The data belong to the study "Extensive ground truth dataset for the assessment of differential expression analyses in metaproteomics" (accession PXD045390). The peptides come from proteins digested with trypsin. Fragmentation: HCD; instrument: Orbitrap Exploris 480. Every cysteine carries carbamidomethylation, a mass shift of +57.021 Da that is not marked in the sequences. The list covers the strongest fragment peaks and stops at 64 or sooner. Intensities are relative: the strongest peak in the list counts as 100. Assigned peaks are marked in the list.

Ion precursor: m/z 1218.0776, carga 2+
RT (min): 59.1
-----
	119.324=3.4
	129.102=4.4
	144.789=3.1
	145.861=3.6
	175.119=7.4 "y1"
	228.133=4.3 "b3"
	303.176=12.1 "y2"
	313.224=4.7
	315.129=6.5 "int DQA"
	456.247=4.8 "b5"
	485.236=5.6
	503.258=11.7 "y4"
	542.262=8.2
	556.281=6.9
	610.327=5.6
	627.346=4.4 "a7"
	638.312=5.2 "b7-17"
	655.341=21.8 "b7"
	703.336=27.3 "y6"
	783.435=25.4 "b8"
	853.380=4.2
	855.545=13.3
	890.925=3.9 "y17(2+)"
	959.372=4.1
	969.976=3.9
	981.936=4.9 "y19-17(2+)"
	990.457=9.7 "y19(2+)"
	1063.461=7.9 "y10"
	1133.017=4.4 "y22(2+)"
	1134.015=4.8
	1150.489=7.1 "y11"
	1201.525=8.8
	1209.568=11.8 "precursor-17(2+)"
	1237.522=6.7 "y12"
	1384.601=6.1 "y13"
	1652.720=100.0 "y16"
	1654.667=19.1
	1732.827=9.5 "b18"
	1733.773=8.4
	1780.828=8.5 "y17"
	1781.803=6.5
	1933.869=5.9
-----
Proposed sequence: VAGIDQAKPGNFSSGTSDAEAEQR, confident
Elemental formula: C100H159N31O40; Cleavages seen: 13 of 23; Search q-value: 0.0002; Stretches of unproven order: V1-A2, I4-D5, Q6-A7, P9-N11, G15-D18, A19-E20, A21-E22